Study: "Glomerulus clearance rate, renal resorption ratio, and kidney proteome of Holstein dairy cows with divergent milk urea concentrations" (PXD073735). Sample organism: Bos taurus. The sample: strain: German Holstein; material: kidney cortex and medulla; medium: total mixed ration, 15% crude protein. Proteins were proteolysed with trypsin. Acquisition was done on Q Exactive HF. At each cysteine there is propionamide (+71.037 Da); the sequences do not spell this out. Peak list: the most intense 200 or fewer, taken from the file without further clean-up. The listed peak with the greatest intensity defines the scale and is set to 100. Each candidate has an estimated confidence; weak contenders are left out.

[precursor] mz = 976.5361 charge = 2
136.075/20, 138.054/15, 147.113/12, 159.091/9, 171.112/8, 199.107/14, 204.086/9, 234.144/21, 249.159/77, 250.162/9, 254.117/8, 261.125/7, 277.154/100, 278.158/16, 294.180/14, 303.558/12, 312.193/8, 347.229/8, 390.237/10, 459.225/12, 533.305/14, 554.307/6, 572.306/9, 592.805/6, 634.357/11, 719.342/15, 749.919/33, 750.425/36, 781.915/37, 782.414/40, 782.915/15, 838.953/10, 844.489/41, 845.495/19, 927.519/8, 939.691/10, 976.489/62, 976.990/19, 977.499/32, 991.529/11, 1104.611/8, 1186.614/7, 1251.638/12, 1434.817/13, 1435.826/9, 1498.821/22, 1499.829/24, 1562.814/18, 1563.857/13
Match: YIIPTIM(ox)LM(ox)PLTWLSK - almost certain, 99%
PTMs: oxidation on M7 and oxidation on M9; Molecular formula: C93H150N18O23S2; Calculated mass: 1951.0563 Da; Precursor error: +0.7 ppm; Explained intensity: 75%; Measured neutral mass: 1951.058 Da
Identified fragments: 136.075 imm(Y); 147.113 y1; 159.091 imm(W); 171.112 internal-PT-28; 199.107 internal-PT; 234.144 y2; 249.159 a2; 250.162 a2 13C; 261.125 internal-IM(ox); 277.154 b2; 278.158 b2 13C; 294.180 internal-IPT-18; 312.193 internal-IPT; 347.229 y3; 390.237 b3; 459.225 internal-PTIM(ox); 533.305 y4; 572.306 internal-PTIM(ox)L; 634.357 y5; 719.342 internal-PTIM(ox)LM(ox); 749.919 y13-64^2; 750.425 y13-64^2 13C; 781.915 y13^2; 782.414 y13^2 13C; 782.915 y13^2 13C2; 844.489 y7; 845.495 y7 13C; 991.529 y8; 1104.611 y9; 1251.638 y10; 1498.821 y13-64; 1499.829 y13-64 13C; 1562.814 y13